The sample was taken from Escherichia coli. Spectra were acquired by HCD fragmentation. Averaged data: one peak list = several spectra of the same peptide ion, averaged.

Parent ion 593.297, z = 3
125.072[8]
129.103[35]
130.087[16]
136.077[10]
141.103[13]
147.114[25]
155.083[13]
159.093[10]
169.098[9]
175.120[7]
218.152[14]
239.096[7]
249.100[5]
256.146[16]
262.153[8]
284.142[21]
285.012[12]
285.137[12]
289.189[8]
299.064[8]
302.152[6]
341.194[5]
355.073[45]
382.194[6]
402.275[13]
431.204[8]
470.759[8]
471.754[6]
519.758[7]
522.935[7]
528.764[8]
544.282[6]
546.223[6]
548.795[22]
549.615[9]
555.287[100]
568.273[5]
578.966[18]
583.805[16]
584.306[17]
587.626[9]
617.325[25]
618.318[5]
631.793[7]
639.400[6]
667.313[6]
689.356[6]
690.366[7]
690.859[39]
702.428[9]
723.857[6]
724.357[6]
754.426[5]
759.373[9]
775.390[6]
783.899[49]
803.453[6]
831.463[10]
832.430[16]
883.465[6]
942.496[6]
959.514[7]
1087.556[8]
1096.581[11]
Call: (carb)-APWFHHQEGKDIAAK (confidence 99%)
Elemental formula: C81H116N24O22
Cleavages seen: 11 of 14
Protein: Glycerophosphodiester phosphodiesterase, periplasmic (glpQ, P09394)
Stretches of unproven order: E8-D11
Ion assignments: 147.114 y1, 218.152 y2, 289.189 y3, 402.275 y4, 831.463 y8, 959.514 y9, 1096.581 y10, 548.795 y10^2+, 617.325 y11^2+, 690.859 y12^2+, 783.899 y13^2+, 522.935 y13^3+, 832.430 y14^2+, 555.287 y14^3+, 129.103 y1-H2O, 130.087 y1-NH3, 942.496 y9-NH3, 471.754 y9-NH3^2+, 775.390 y13-NH3^2+, 587.626 prec-NH3^3+, 431.204 internal PWF, 568.273 internal PWFH, 159.093 imm(W)